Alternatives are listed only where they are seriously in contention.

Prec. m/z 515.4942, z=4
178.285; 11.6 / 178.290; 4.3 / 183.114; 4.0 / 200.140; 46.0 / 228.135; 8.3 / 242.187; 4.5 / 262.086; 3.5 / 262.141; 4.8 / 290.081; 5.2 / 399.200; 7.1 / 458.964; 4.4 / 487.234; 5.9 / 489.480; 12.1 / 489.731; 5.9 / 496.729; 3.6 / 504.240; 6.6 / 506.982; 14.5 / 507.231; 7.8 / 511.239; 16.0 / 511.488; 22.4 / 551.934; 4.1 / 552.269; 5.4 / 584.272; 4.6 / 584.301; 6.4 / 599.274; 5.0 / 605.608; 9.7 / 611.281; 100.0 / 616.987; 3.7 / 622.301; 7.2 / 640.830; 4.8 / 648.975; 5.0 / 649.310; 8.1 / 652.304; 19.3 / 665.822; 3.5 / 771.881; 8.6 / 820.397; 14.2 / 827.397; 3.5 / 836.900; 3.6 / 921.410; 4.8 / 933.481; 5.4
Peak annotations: 262.141 y2; 399.200 y3; 820.397 y8; 933.481 y9; 584.301 y11²⁺; 771.881 y14²⁺; 611.281 y16³⁺; 648.975 y17³⁺; 228.135 b2; 827.397 y15-H2O²⁺; 200.140 a2; 511.239 prec-NH3⁴⁺; 262.086 int(C[+57.0215]E-CO); 290.081 int(C[+57.0215]E); 511.488 prec-NH3⁴⁺ iso1; 649.310 y17³⁺ iso1
Call: NIC[+57.0215]EC[+57.0215]SKPHIAN[-17.0265]GPVHDK (35%)

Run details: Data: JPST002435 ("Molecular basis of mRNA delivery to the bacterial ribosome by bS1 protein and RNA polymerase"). The origin of the sample is Escherichia coli. Whole-cell cross-linking of E. coli, RpoB pull-down, digestion, peptide size-exclusion chromatography fractionation; LC-MS/MS on Orbitrap Fusion Lumos. Experimental condition: fraction: peptide SEC fraction 10. The proteins underwent trypsin digestion. Fragmentation: HCD; instrument: Orbitrap Fusion Lumos.